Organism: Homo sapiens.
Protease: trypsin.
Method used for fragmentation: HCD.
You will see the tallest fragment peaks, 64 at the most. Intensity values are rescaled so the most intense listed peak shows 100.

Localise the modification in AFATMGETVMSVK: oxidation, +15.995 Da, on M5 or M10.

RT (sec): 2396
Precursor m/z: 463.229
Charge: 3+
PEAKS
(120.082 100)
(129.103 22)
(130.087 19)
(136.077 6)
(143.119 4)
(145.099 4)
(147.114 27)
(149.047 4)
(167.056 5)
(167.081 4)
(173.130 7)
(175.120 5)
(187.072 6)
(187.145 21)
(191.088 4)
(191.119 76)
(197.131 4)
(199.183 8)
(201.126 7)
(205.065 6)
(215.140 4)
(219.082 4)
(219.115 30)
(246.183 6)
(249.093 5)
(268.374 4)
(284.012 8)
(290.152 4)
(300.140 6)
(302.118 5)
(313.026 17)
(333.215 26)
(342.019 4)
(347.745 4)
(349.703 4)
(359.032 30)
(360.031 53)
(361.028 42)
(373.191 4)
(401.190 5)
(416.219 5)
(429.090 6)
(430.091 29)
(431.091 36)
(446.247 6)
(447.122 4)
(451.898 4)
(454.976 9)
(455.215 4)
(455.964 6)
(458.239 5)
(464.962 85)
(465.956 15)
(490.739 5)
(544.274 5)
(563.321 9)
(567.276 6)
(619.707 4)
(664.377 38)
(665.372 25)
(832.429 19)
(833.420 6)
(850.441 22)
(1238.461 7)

site: M5 | peptide: AFATM[Oxidation]GETVMSVK. y(5) at 563.321, y(6) at 664.377 and y(8) at 850.441 can be matched with the modification on M5, but not with it on M10.

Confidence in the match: 99%
What each peak is:
120.082,imm. F
129.103,y(1)-H2O
130.087,y(1)-NH3
147.114,y(1)
173.130,internal TV-CO
187.072,internal GE
191.088,internal MS-CO
191.119,a(2)
201.126,internal TV
205.065,internal M[Oxidation]G
219.082,internal MS
219.115,b(2)
246.183,y(2)
249.093,internal TM[Oxidation]
290.152,b(3)
333.215,y(3)
373.191,b(4)-H2O
446.247,y(4)-H2O
563.321,y(5)
664.377,y(6)
832.429,y(8)-H2O
833.420,y(8)-NH3
850.441,y(8)